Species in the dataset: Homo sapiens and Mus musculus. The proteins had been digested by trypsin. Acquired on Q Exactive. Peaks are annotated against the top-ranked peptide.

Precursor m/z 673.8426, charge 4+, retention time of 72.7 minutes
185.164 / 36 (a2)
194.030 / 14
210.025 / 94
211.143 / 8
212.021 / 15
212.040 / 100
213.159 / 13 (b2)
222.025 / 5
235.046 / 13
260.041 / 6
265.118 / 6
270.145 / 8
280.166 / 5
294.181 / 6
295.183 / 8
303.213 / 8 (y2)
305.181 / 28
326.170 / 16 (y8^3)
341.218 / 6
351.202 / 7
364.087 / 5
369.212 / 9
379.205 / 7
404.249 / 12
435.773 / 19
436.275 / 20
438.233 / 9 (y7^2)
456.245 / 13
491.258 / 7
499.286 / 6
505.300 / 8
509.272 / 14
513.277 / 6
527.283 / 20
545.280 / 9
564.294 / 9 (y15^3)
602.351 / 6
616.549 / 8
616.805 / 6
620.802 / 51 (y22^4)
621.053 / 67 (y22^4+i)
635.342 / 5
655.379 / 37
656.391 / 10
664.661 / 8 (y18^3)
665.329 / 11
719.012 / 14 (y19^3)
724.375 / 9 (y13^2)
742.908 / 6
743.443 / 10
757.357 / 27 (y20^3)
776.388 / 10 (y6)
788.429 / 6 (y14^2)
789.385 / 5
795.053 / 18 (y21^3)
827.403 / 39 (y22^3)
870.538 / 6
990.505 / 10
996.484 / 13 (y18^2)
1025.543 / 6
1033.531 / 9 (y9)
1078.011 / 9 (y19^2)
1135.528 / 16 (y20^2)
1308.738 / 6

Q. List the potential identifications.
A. LVPLDYGEDDKNATKGTVNTEEKR
Confidence: 0.99